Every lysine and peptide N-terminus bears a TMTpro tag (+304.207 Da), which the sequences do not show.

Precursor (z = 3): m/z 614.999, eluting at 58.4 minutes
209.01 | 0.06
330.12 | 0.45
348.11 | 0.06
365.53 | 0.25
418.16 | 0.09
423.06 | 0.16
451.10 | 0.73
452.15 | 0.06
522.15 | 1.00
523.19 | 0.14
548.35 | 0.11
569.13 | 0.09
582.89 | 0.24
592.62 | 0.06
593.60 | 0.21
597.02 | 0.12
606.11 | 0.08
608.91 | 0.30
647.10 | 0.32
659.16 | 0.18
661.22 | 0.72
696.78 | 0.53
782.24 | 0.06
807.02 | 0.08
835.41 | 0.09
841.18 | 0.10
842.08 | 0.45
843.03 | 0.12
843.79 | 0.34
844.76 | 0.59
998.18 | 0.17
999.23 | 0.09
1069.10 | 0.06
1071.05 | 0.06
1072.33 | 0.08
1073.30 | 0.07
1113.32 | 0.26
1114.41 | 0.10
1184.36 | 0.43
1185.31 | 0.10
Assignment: LSYNTDDAHAK
Match confidence: firm, 99%
Modifications: only the fixed ones | Chemical formula: C68[13C]14H129N17[15N]4O26 | Explained intensity: 65% | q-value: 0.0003 | Observed mass: 1841.975 Da | Order not fixed by the main ion series: S2-N4, T5-D6
Ion assignments: 330.12 y3 2+ | 365.53 y4 2+ | 418.16 b1 | 423.06 y5 2+ | 451.10 y1 | 452.15 y1 13C | 522.15 y2 | 523.19 y2 13C | 548.35 b7-H2O 2+ | 592.62 b8 2+ | 608.91 precursor-H2O 3+ | 659.16 y3 | 661.22 b9 2+ | 696.78 b10 2+ | 782.24 b4 | 998.18 b6 | 999.23 b6 13C | 1113.32 b7 | 1114.41 b7 13C | 1184.36 b8 | 1185.31 b8 13C

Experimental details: The material is from Bacillus phage SPO1. Experimental condition: material: phage-infected cell lysate; extract: soluble protein after heat treatment (PISA); multiplexed conditions: buffer control, 3′3′-cGAMP 200 µM, 3′3′-cGG 200 µM; heat gradient 48–58 °C. For digestion, trypsin was used. The instrument was Orbitrap Eclipse, and the fragmentation method was CID. Low-resolution MS/MS; allow 0.5 m/z on fragment masses.